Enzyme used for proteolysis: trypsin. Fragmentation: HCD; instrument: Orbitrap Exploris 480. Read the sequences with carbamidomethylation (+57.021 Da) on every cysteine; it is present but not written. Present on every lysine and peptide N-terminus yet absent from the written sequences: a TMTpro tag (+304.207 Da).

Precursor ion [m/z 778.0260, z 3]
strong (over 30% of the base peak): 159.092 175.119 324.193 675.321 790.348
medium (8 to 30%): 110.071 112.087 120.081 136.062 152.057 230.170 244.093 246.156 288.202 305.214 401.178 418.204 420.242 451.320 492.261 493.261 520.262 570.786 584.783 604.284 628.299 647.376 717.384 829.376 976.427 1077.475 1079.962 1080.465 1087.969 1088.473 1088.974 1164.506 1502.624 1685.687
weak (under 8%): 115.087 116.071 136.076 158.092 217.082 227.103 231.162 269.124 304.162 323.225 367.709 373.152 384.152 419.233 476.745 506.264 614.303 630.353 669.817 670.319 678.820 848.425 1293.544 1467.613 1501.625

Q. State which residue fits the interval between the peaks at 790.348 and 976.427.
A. The step is 186.079; tryptophan (W) has residue mass 186.079 and matches it.

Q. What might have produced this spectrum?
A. RADSMSSESTWDAWNER, high

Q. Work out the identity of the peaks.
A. 112.087 (R-NH3 immonium), 158.092 (y(1)-NH3), 159.092 (W immonium), 175.119 (y(1)), 217.082 (internal-SE), 231.162 (b(1) 2+), 244.093 (internal-NE), 304.162 (y(2)), 305.214 (whole tag), 324.193 (b(3) 2+), 367.709 (b(4) 2+), 373.152 (internal-WDA), 401.178 (y(3)-NH3), 418.204 (y(3)), 476.745 (b(6) 2+), 520.262 (b(7) 2+), 584.783 (b(8) 2+), 604.284 (y(4)), 628.299 (b(9) 2+), 630.353 (b(3)-NH3), 647.376 (b(3)), 669.817 (b(10)-H2O 2+), 670.319 (b(10)-H2O 2+ isotope), 675.321 (y(5)), 678.820 (b(10) 2+), 717.384 (b(4)-NH3), 790.348 (y(6)), 829.376 (b(12) 2+), 848.425 (b(5)-NH3), 976.427 (y(7)), 1077.475 (y(8)), 1164.506 (y(9)), 1293.544 (y(10)), 1467.613 (y(12)), 1685.687 (y(14))

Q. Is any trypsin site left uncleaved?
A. 1; cleavage was missed after R1.